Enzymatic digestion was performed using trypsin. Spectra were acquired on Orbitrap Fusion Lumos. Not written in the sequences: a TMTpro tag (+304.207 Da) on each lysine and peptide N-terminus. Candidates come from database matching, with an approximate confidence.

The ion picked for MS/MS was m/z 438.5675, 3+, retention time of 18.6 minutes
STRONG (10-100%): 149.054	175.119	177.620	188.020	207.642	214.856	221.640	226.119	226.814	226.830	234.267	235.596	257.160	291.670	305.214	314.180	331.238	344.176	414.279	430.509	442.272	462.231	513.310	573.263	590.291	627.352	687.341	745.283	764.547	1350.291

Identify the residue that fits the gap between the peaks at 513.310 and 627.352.
Observed difference: 114.042. Matching residue: asparagine (N). Residue mass: 114.043.

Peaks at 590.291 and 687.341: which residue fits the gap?
Here the gap is 97.050, a match for proline (P) with its residue mass of 97.053.

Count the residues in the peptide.
It has 9 residues.

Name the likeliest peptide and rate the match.
  HANPQTADR 99%

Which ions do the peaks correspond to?
175.119 y(1); 221.640 b(1)++; 226.119 int. PQ; 257.160 b(2)++; 305.214 intact tag; 314.180 b(3)++; 344.176 y(6)++; 414.279 a(1); 442.272 b(1); 462.231 y(4); 513.310 b(2); 573.263 y(5)-NH3; 590.291 y(5); 627.352 b(3); 687.341 y(6)

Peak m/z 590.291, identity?
Peak at m/z 590.291, assigned y(5): the last 5 residues (QTADR), charge 1+.